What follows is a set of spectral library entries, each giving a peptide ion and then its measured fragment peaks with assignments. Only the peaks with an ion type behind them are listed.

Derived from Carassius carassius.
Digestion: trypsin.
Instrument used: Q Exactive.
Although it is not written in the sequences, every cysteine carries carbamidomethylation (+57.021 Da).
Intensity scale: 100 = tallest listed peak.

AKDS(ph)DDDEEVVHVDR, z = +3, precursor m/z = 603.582
175.119 19 y1
183.113 3 b2-NH3
200.139 7 b2
209.139 1 int VH-CO
229.118 1 int EV
237.135 5 int VH
259.091 1 int EE
290.145 8 y2
315.166 5 b3
389.214 23 y3
418.226 1 y7-H2O 2+
427.231 1 y7 2+
491.752 1 y8 2+
494.180 1 b9-H3PO4 2+
509.249 3 y4-NH3
526.273 100 y4
606.779 6 y10 2+
625.341 65 y5
664.292 5 y11 2+
698.804 10 y12-H3PO4 2+
712.219 4 b6
724.409 31 y6
729.271 3 b7-H3PO4
827.246 8 b7
853.452 16 y7
858.306 8 b8-H3PO4
938.278 1 b8-H2O
956.296 8 b8
964.481 6 y8-H2O
982.492 3 y8
987.354 15 b9-H3PO4
1067.319 2 b9-H2O
1085.329 17 b9
1097.520 12 y9
1184.401 8 b10
1283.469 2 b11
1511.622 75 y13-H3PO4
1737.699 9 y14
1808.731 81 precursor
Est. probability: 0.99